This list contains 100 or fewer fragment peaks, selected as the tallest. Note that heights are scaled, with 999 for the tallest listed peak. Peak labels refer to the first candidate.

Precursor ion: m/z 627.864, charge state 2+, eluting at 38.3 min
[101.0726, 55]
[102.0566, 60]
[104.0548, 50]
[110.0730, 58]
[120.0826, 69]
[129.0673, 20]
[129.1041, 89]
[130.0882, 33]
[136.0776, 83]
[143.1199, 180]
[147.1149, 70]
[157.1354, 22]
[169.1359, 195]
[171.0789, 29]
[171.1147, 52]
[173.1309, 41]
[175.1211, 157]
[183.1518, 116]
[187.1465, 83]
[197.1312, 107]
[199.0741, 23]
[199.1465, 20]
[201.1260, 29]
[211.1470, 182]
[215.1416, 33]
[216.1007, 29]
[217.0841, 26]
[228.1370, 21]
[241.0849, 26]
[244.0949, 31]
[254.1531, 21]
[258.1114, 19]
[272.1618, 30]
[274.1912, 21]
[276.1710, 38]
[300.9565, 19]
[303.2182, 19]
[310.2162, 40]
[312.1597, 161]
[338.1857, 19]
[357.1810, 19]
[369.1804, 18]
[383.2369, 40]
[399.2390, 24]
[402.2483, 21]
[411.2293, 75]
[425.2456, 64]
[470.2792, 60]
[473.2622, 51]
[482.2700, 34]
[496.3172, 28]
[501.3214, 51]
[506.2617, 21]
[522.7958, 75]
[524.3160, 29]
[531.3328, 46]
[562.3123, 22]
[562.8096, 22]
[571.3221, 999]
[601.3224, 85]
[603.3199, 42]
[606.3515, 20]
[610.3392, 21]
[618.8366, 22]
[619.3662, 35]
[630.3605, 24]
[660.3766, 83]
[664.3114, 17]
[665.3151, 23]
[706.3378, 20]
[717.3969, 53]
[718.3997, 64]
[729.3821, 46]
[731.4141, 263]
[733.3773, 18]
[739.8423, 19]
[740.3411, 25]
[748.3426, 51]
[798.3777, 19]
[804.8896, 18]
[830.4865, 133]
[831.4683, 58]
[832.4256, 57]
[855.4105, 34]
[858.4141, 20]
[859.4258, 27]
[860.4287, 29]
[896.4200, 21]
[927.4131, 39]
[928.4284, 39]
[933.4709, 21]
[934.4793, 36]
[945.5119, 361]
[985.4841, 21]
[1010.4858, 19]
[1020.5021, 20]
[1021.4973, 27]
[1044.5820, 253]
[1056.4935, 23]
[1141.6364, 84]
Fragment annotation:
ion	m/z
y1	175.1211
y2	303.2182
y4	531.3328
y5	660.3766
y6	731.4141
y7	830.4865
y8	945.5119
y8++	473.2622
y9	1044.5820
y9++	522.7958
y10	1141.6364
y10++	571.3221
b2	211.1470
b3	310.2162
b4	425.2456
b5	524.3160
y10-H2O++	562.3123
y10-NH3++	562.8096
a2	183.1518
a5	496.3172
internal VA-CO	143.1199
internal PV-CO	169.1359
internal VA	171.1147
internal PV	197.1312
internal PVD	312.1597
internal PVDV	411.2293
internal PVDVA	482.2700
imm. E	102.0566
First choice: IPVDVAEEVKR
Certainty: almost certain
Close rivals: n/a
Intensity explained: 61%; Bond coverage: 9 of 10; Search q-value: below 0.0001; Precursor neutral mass: 1253.713 Da
Probably mixed in: RLEAMQESTDSEVQVR/3 at m/z 626.65, with y2 274.1912, b3 399.2390, y3 402.2483, b4 470.2792, y4 501.3214, b5 601.3224, y6 717.3969, b6 729.3821, y7 832.4256, y8 933.4709

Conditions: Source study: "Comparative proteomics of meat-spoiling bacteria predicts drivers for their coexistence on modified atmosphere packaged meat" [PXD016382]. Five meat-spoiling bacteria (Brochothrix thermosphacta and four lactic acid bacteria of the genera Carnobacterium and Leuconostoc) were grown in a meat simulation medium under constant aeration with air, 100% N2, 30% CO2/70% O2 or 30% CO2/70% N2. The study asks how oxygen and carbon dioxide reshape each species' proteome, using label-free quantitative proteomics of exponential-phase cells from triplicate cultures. Conditions of this sample: material: bacterial cells; medium: meat simulation medium; time: exponential growth phase. Digestion of the proteins employed trypsin. These are HCD spectra acquired on Q Exactive HF-X.